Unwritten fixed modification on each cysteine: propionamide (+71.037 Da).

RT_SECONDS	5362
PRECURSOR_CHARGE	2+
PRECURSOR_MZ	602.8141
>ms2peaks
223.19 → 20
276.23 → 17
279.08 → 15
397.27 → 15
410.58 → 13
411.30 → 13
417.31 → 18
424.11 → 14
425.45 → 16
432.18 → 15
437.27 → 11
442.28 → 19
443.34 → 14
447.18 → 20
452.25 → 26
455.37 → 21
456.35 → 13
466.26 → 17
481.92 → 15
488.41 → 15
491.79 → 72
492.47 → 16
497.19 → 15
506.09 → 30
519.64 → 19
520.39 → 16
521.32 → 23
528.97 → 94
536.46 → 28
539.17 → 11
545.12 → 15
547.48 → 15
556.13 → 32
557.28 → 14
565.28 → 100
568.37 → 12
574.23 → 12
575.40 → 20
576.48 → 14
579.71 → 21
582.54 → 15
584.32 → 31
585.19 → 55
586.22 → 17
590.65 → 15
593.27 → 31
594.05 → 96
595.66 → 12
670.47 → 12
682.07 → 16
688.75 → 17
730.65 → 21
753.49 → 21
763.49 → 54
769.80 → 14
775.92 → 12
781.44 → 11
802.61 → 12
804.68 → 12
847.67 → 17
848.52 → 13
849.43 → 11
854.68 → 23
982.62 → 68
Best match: QVDVPTLTGAFG (prob. 0.99)
Modified residues: none
Mass error: +0.1 ppm
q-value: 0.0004
Protein match: ATP synthase F(1) complex subunit delta, mitochondrial (ATP5F1D, P30049)
Position in protein: 57-68
Species: Homo sapiens
Fragment ions: 223.19 is y2+, 276.23 is y3-H2O+, 442.28 is b4+, 452.25 is y5+, 521.32 is b5-H2O+, 565.28 is y6+, 594.05 is precursor-H2O++, 753.49 is b7+, 763.49 is y8+, 854.68 is b8+, 982.62 is b10+

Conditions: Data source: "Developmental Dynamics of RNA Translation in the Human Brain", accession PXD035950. Taxon: Homo sapiens. The sample: material: neurons. The digestion used trypsin. Measured on LTQ Orbitrap Velos (CID). Fragment masses are of low resolution, good to about 0.5 m/z.